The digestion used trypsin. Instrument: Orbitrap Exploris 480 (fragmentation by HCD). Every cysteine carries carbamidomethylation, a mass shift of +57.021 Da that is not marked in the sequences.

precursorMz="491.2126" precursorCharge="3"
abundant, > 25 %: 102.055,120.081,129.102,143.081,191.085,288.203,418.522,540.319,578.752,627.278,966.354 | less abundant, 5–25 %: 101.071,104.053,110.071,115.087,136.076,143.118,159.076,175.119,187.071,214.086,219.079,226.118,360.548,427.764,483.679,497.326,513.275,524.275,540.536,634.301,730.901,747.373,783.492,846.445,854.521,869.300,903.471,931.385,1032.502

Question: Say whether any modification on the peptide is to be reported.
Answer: Negative.

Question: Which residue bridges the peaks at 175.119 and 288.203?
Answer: A residue mass of 113.084, that of leucine or isoleucine (L/I), matches the observed gap of 113.084.

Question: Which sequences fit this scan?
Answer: SMPPQCHCADIR
Match probability: 99%

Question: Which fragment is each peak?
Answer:
101.071 Imm-Q
104.053 Imm-M
110.071 Imm-H
175.119 y1
191.085 a2
219.079 b2
288.203 y2
418.522 y10 3+
578.752 y9 2+
627.278 y10 2+
634.301 y5
931.385 y7